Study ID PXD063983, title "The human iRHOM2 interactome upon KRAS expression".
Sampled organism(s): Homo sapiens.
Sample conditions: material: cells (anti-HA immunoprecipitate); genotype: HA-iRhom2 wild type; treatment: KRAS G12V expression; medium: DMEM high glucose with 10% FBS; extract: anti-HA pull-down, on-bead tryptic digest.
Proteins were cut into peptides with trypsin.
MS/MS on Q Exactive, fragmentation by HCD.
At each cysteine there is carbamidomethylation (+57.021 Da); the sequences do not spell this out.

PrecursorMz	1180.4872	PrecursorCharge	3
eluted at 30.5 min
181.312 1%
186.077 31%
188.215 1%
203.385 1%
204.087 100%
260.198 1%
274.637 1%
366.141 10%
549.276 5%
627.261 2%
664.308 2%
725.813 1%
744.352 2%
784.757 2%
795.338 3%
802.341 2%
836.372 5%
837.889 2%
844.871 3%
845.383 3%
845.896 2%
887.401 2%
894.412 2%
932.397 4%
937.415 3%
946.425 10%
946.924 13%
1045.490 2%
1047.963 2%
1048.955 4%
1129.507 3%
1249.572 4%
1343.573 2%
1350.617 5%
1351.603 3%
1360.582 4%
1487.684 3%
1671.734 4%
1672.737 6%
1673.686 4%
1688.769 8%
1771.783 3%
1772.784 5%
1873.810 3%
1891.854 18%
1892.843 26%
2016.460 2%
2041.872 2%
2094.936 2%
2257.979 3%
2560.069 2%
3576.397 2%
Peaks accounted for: {"y2 +IK": 260.198, "y4 +CE": 549.276, "y5 +D": 664.308, "y6 +M": 795.338, "y7 +H": 932.397, "y8 +L": 1045.490, "y10 +GF": 1249.572, "y11 +T": 1350.617, "y12 +H": 1487.684, "y12(2+)": 744.352, "b8": 894.412, "b6-NH3": 627.261, "HexNAc-H2O": 186.077, "HexNAc": 204.087, "HexHexNAc": 366.141, "Y0(2+)": 844.871, "Y1(2+)": 946.425, "Y2(2+)": 1047.963, "Y0": 1688.769, "Y1": 1891.854, "Y2": 2094.936, "Y1(2+) isotope": 946.924, "Y1 isotope": 1892.843}
Candidates, best first:
#1 SNHTGFLHMDCEIK, glycosylated (about 1851 Da of glycan, composition uncertain)	90%
Neutral mass: 3538.440 Da